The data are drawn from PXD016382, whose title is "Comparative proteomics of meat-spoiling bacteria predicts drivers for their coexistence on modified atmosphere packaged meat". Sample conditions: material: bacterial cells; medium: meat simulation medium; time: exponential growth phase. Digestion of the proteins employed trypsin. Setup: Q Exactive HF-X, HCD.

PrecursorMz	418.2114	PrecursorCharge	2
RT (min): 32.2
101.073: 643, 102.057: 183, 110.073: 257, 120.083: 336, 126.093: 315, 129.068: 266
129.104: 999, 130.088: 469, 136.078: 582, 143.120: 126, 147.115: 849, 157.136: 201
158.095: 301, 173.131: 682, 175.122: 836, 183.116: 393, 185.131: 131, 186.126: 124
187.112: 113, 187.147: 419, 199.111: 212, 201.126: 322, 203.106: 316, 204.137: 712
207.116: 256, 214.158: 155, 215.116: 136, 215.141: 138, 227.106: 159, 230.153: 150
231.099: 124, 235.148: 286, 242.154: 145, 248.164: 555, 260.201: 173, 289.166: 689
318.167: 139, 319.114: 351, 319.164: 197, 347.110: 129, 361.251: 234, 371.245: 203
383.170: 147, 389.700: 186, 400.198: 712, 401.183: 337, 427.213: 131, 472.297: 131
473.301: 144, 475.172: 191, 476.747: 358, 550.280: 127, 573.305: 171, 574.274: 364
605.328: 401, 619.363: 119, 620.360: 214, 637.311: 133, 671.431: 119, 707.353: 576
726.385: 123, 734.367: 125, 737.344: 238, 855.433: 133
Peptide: TEDELTK
Chance of being right: 98%
PTMs: none | Explained intensity: 24% | Bonds covered: 5 of 6 | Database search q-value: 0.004 | Protein match: Small ribosomal subunit protein uS13 (rpsM, A0A1D2JVK1) | Location: 49-55 | Protein's organism: Brochothrix thermosphacta | Measured neutral mass: 834.408 Da | Order taken from the database: D3-E4
Annotation: immonium E (102.057); y1-H2O (129.104); y1-NH3 (130.088); y1 (147.115); a2 (203.106); y2-H2O (230.153); b2 (231.099); y2 (248.164); y3 (361.251); b4 (475.172); y5 (605.328); y6 (734.367)